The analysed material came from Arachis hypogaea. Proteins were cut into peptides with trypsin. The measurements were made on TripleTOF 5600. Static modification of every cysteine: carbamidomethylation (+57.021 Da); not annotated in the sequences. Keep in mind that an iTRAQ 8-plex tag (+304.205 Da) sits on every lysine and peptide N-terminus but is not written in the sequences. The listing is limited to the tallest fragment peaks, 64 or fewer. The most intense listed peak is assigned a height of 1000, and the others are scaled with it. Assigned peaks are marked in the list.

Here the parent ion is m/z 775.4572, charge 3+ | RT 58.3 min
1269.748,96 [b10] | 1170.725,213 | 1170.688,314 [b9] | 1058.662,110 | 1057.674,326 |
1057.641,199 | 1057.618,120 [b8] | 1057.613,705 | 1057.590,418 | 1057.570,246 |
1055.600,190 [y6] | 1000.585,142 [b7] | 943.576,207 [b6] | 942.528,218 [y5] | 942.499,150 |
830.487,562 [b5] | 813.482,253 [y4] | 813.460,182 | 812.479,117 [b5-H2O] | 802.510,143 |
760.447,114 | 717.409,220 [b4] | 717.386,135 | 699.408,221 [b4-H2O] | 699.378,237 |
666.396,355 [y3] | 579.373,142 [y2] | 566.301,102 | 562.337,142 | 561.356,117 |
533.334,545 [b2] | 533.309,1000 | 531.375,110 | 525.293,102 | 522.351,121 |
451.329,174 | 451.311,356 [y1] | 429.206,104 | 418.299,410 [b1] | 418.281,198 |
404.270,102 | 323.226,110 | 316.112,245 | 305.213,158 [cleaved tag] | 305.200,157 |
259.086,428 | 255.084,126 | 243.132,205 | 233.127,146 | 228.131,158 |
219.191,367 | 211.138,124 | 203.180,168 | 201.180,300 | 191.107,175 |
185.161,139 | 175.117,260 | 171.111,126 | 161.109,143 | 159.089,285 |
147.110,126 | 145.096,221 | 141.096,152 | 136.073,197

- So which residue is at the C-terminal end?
  Residue: lysine (K).

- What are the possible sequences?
  IDPSILGGLVLEFSQK - secure, 99%

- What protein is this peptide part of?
  ATP synthase subunit O (Ahy_B08g091148, A0A444Y1J4), residues 204 to 219; it is shared, with other genes numbering 1.

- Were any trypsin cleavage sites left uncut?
  Zero.